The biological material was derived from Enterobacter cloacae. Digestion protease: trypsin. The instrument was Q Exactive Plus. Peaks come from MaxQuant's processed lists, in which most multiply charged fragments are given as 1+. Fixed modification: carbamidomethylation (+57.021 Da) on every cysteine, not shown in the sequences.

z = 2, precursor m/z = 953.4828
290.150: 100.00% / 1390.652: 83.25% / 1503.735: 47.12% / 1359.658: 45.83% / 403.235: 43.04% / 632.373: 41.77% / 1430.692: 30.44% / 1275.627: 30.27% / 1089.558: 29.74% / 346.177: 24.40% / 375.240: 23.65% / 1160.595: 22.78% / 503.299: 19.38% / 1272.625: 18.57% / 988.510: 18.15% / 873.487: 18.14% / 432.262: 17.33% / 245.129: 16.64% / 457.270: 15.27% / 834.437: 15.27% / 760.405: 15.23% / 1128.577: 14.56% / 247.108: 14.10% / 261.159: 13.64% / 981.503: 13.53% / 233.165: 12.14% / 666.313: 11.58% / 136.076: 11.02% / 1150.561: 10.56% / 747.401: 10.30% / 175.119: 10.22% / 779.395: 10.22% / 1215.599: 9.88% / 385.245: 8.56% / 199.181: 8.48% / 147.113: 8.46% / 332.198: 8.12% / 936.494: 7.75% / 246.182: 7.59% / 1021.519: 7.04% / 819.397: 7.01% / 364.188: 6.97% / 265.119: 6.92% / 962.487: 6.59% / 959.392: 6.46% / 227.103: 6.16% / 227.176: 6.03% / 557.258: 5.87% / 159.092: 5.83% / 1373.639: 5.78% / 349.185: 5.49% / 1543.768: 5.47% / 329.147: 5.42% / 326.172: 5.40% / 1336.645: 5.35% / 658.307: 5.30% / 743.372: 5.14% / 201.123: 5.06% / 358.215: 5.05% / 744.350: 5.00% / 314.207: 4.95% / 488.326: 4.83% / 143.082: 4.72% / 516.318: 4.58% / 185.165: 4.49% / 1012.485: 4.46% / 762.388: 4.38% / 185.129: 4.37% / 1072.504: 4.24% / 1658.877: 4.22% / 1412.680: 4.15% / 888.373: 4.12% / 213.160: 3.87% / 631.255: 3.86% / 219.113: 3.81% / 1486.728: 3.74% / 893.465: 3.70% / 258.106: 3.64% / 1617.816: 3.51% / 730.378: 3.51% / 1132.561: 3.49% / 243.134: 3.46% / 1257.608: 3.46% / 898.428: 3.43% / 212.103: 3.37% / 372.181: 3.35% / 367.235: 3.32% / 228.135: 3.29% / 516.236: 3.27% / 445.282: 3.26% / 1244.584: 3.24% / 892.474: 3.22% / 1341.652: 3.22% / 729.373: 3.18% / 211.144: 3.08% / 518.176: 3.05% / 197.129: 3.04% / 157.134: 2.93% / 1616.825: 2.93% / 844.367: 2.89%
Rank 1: AAFLIDDATDIQEAWVK (99%)
PTMs: none; Molecular formula: C87H132N20O28; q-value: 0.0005; Residues the ladder does not order: Q12-E13
Annotation:
147.113,y1+
246.182,y2+
432.262,y3+
503.299,y4+
760.405,y6+
873.487,y7+
988.510,y8+
1089.558,y9+
1160.595,y10+
1275.627,y11+
1390.652,y12+
1503.735,y13+
1616.825,y14+
143.082,b2+
290.150,b3+
403.235,b4+
516.318,b5+
743.372,y6-NH3+
1257.608,b12-NH3+
375.240,a4+
488.326,a5+
199.181,internal-LI-CO
219.113,internal-AF
227.176,internal-LI
233.165,internal-FL-CO
258.106,internal-QE
261.159,internal-FL
329.147,internal-QEA
332.198,internal-AFL
445.282,internal-AFLI
159.092,imm. W
1617.816,y14+ M+1